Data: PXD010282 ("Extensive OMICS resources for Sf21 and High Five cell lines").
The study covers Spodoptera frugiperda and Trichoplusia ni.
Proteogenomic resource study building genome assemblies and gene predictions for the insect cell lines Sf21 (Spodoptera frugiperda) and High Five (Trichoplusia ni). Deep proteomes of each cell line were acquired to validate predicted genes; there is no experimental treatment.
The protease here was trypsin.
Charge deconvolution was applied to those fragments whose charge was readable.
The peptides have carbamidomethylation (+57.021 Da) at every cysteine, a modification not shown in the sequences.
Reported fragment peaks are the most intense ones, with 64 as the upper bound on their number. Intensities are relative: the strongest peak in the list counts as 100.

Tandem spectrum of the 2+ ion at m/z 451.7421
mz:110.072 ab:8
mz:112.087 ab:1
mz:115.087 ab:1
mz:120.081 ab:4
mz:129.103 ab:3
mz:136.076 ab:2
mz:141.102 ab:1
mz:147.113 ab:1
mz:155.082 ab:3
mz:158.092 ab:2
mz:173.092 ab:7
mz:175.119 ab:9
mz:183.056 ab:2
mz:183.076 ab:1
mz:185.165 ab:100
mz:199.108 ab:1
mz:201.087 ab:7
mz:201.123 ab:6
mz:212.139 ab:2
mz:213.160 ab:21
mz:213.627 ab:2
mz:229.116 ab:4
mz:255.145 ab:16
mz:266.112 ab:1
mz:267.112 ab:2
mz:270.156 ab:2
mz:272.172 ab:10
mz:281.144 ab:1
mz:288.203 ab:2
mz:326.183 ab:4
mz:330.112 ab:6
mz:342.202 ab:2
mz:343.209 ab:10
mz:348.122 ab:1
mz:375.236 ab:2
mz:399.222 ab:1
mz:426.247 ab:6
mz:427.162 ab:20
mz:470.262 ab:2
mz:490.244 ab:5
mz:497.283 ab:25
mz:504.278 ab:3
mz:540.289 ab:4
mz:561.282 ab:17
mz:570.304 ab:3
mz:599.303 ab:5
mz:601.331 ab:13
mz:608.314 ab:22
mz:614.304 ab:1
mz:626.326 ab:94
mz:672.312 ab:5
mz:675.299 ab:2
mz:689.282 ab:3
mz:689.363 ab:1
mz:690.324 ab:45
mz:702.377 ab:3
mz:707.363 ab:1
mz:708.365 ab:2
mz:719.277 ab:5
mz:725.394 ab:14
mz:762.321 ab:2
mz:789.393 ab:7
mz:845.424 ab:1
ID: LVEAM[Oxidation]APR
Est. probability: 0.99
PTMs: oxidation on M5
Calculated mass: 901.4691 Da
Bonds covered: 7 of 7
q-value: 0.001
Precursor neutral mass: 901.470 Da
Fragment matches:
mz:110.072 ab:8 "unassigned"
mz:112.087 ab:1 "immonium R-17"
mz:115.087 ab:1 "unassigned"
mz:120.081 ab:4 "unassigned"
mz:129.103 ab:3 "unassigned"
mz:136.076 ab:2 "unassigned"
mz:141.102 ab:1 "unassigned"
mz:147.113 ab:1 "unassigned"
mz:155.082 ab:3 "unassigned"
mz:158.092 ab:2 "y1-17"
mz:173.092 ab:7 "internal EA-28"
mz:175.119 ab:9 "y1"
mz:183.056 ab:2 "unassigned"
mz:183.076 ab:1 "internal EA-18"
mz:185.165 ab:100 "a2"
mz:199.108 ab:1 "unassigned"
mz:201.087 ab:7 "internal EA"
mz:201.123 ab:6 "internal VE-28"
mz:212.139 ab:2 "unassigned"
mz:213.160 ab:21 "b2"
mz:213.627 ab:2 "unassigned"
mz:229.116 ab:4 "internal VE"
mz:255.145 ab:16 "y2-17"
mz:266.112 ab:1 "unassigned"
mz:267.112 ab:2 "unassigned"
mz:270.156 ab:2 "unassigned"
mz:272.172 ab:10 "y2"
mz:281.144 ab:1 "y5(2+)"
mz:288.203 ab:2 "unassigned"
mz:326.183 ab:4 "y3-17"
mz:330.112 ab:6 "internal EAM[Oxidation]-18"
mz:342.202 ab:2 "b3"
mz:343.209 ab:10 "y3"
mz:348.122 ab:1 "internal EAM[Oxidation]"
mz:375.236 ab:2 "unassigned"
mz:399.222 ab:1 "unassigned"
mz:426.247 ab:6 "y4-64"
mz:427.162 ab:20 "unassigned"
mz:470.262 ab:2 "unassigned"
mz:490.244 ab:5 "y4"
mz:497.283 ab:25 "y5-64"
mz:504.278 ab:3 "unassigned"
mz:540.289 ab:4 "unassigned"
mz:561.282 ab:17 "y5"
mz:570.304 ab:3 "unassigned"
mz:599.303 ab:5 "unassigned"
mz:601.331 ab:13 "unassigned"
mz:608.314 ab:22 "unassigned"
mz:614.304 ab:1 "unassigned"
mz:626.326 ab:94 "y6-64"
mz:672.312 ab:5 "y6-18"
mz:675.299 ab:2 "unassigned"
mz:689.282 ab:3 "unassigned"
mz:689.363 ab:1 "unassigned"
mz:690.324 ab:45 "y6"
mz:702.377 ab:3 "unassigned"
mz:707.363 ab:1 "unassigned"
mz:708.365 ab:2 "unassigned"
mz:719.277 ab:5 "unassigned"
mz:725.394 ab:14 "y7-64"
mz:762.321 ab:2 "unassigned"
mz:789.393 ab:7 "y7"
mz:845.424 ab:1 "unassigned"